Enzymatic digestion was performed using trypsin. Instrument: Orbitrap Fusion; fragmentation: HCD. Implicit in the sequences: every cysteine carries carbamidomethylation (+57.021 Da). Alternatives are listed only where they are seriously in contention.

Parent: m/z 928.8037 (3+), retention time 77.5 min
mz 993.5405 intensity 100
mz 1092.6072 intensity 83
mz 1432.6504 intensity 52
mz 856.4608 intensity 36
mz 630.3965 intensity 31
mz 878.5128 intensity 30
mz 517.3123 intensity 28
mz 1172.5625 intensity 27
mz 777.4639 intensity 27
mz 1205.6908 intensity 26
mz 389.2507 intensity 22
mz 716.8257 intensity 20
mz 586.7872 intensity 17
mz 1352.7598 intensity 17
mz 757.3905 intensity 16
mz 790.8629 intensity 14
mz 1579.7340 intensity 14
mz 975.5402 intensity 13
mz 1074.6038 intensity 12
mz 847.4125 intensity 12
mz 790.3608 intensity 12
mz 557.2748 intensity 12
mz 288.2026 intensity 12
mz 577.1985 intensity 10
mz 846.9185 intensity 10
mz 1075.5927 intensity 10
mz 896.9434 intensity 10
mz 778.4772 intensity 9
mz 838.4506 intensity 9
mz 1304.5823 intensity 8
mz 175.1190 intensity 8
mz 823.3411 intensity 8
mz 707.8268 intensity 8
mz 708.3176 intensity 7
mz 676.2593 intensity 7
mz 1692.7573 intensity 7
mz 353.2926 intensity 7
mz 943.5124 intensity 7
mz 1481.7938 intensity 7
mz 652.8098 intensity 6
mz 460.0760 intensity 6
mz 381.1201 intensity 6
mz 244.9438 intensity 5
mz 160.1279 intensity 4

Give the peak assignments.
175.1190 = y1; 288.2026 = y2; 389.2507 = y3; 517.3123 = y4; 630.3965 = y5; 777.4639 = y6; 878.5128 = y7; 993.5405 = y8; 1092.6072 = y9; 1205.6908 = y10; 1352.7598 = y11; 1481.7938 = y12; 557.2748 = b6; 757.3905 = b8; 856.4608 = b9; 1172.5625 = b12; 1432.6504 = b14; 1579.7340 = b15; 975.5402 = y8-H2O; 1074.6038 = y9-H2O; 1075.5927 = y9-NH3; 838.4506 = b9-H2O

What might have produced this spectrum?
APGTMVSIVSNDMEFLVDTFLQTIR, probability 0.95

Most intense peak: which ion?
Identity of m/z 993.5405: y8 - the last 8 residues (DTFLQTIR), charge 1+.

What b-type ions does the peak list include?
b6, b8, b9, b12, b14 and b15.

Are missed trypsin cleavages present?
It has none.